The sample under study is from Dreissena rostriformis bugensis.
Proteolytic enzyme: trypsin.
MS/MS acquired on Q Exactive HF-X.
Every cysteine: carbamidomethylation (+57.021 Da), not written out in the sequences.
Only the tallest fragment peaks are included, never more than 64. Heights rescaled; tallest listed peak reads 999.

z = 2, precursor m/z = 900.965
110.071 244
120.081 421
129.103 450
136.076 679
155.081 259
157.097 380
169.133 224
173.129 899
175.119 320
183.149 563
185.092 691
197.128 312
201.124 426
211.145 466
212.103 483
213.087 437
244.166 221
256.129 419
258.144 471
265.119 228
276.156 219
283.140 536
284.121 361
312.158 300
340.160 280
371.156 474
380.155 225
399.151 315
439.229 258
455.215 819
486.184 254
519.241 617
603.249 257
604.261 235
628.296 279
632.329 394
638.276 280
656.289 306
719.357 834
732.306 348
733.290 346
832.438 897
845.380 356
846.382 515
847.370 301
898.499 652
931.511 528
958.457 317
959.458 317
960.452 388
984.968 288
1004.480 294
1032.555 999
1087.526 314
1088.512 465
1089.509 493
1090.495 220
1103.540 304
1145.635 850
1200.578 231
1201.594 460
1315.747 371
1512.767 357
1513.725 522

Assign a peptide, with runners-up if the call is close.
SPADDGLLTVLSLGGEEK
Confidence: high, 99%

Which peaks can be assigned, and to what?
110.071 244 ?
120.081 421 ?
129.103 450 y_1-H2O
136.076 679 ?
155.081 259 ?
157.097 380 a_2
169.133 224 ?
173.129 899 ?
175.119 320 ?
183.149 563 ?
185.092 691 b_2
197.128 312 ?
201.124 426 ?
211.145 466 ?
212.103 483 ?
213.087 437 ?
244.166 221 ?
256.129 419 b_3
258.144 471 y_2-H2O
265.119 228 ?
276.156 219 y_2
283.140 536 ?
284.121 361 ?
312.158 300 ?
340.160 280 ?
371.156 474 b_4
380.155 225 ?
399.151 315 internal PADD
439.229 258 ?
455.215 819 ?
486.184 254 b_5
519.241 617 y_5
603.249 257 ?
604.261 235 ?
628.296 279 a_7
632.329 394 y_6
638.276 280 b_7-H2O
656.289 306 b_7
719.357 834 y_7
732.306 348 ?
733.290 346 ?
832.438 897 y_8
845.380 356 ?
846.382 515 ?
847.370 301 ?
898.499 652 ?
931.511 528 y_9
958.457 317 ?
959.458 317 ?
960.452 388 ?
984.968 288 ?
1004.480 294 ?
1032.555 999 y_10
1087.526 314 ?
1088.512 465 ?
1089.509 493 ?
1090.495 220 ?
1103.540 304 ?
1145.635 850 y_11
1200.578 231 ?
1201.594 460 ?
1315.747 371 y_13
1512.767 357 ?
1513.725 522 ?

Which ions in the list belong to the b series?
b2, b3, b4, b5 and b7.